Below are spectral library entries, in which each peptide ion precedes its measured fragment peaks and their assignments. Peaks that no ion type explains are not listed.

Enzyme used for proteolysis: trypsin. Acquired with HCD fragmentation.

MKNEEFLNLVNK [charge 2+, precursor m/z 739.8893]
261.156   100 "y2"
1219.639   78 "y10"
260.143   34 "b2"
976.554   33 "y8"
847.511   32 "y7"
1105.585   24 "y9"
674.365   23 "y11²⁺"
360.224   22 "y3"
244.129   22 "y2-NH3"
244.093   22 "internal-NE"
374.185   22 "b3"
1202.600   21 "y10-NH3"
587.352   21 "y5"
1006.472   20 "b8"
228.134   17 "internal-LN"
700.438   16 "y6"
1119.560   15 "b9"
520.205   14 "internal-NEEF"
373.135   13 "internal-NEE"
1201.600   13 "b10-NH3"
216.098   13 "internal-NE-CO"
473.311   12 "y4"
243.146   12 "y2-H2O"
1102.511   12 "b9-NH3"
243.116   12 "b2-NH3"
632.277   11 "b5"
731.367   10 "p-NH3²⁺"
1218.606   9 "b10"
892.427   9 "b7"
327.204   8 "internal-NLV"
Probability correct: 0.99